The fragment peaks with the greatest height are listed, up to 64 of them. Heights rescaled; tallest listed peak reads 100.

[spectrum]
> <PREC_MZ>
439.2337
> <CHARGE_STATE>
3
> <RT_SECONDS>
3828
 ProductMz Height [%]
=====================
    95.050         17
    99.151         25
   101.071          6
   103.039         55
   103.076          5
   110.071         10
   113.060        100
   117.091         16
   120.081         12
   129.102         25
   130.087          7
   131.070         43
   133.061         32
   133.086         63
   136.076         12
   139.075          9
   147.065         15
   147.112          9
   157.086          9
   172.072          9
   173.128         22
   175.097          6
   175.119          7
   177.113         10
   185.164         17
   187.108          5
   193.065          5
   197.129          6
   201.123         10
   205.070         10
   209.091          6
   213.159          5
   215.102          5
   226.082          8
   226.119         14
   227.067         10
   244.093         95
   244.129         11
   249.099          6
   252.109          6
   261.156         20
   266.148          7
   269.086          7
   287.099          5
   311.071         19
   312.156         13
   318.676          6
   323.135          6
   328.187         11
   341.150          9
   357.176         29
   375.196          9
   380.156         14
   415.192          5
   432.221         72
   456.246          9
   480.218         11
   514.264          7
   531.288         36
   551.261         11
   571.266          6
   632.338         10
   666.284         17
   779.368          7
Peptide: DQIVDLTVGNNK 99%
PTMs: none; Molecular formula: C55H94N16O21; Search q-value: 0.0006; Precursor neutral mass: 1314.679 Da
Matched peaks: 101.07 -> imm(Q); 129.10 -> y1-H2O; 130.09 -> y1-NH3; 147.11 -> y1; 226.08 -> b2-H2O; 227.07 -> b2-NH3; 244.09 -> b2; 244.13 -> y2-NH3; 261.16 -> y2; 266.15 -> y5++; 328.19 -> IVD internal; 357.18 -> b3; 375.20 -> y3; 415.19 -> y4-NH3; 432.22 -> y4; 456.25 -> b4; 514.26 -> y5-NH3; 531.29 -> y5; 571.27 -> b5; 632.34 -> y6

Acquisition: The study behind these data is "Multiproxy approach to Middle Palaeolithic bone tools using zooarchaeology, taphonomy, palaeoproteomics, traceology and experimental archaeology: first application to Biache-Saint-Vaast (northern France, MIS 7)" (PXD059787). The sample was digested using trypsin. Fragmentation was carried out by HCD.